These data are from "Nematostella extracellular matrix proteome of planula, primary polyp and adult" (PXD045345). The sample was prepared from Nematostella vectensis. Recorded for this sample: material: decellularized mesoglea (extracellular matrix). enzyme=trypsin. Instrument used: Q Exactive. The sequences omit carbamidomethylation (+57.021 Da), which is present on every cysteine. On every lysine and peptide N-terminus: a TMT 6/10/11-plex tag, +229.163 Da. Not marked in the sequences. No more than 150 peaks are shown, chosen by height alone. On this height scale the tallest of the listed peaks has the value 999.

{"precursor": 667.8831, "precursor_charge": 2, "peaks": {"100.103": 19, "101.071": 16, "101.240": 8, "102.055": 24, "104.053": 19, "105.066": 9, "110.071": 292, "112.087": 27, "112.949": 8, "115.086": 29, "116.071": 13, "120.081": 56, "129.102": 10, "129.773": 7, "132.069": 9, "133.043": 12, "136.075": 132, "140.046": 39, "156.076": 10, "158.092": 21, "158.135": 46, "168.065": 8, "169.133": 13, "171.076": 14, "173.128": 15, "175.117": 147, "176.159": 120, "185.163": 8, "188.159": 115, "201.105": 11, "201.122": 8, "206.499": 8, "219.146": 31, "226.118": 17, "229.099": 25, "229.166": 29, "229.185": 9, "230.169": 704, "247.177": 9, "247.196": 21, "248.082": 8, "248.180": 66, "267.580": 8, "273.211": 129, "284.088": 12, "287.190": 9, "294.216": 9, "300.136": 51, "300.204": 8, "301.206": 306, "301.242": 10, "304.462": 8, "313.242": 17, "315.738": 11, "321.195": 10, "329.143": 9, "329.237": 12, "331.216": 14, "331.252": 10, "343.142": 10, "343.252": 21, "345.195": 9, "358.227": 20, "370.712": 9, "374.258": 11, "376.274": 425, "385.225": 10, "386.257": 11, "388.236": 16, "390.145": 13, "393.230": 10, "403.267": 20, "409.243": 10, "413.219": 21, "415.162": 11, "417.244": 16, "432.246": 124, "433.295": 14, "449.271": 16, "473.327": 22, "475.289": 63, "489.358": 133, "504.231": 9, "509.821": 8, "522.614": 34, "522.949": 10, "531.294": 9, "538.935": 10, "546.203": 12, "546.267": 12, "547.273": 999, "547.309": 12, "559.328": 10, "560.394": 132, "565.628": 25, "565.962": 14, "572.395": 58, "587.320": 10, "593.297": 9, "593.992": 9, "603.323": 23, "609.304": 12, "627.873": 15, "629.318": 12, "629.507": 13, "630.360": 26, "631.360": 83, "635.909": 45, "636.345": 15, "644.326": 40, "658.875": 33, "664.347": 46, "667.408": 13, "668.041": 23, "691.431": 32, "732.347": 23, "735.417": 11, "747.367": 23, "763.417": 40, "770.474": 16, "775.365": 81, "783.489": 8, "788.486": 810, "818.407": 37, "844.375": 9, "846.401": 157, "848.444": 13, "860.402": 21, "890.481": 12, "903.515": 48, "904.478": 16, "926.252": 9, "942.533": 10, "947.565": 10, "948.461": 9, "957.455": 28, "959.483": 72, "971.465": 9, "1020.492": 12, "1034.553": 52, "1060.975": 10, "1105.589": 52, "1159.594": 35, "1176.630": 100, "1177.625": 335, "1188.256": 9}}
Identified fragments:
104.053	imm. M
201.105	PM-CO internal
229.099	PM internal
230.169	intact tag
273.211	a1
300.136	PMA internal
301.206	b1
376.274	y1
413.219	PMAI internal
415.162	DPMA internal
432.246	b2
489.358	y2
547.273	b3
560.394	y3
644.326	b4
658.875	p-H2O++
691.431	y4
747.367	a5
775.365	b5
788.486	y5
818.407	a6
846.401	b6
903.515	y6
959.483	b7
1034.553	y7
Putative peptide: AMDPMAIK
Chance of being right: 99%
PTMs: only the fixed ones | Formula: C53[13C]8H105N11[15N]2O15S2 | Calculated mass: 1333.7504 Da | Precursor mass error: +1.0 ppm | Intensity explained: 58% | Cleavages seen: 7 of 7 | From protein: Anoctamin (NEMVEDRAFT_v1g30994, A7RKU8) | Neutral mass: 1333.752 Da | Residues the ladder does not order: none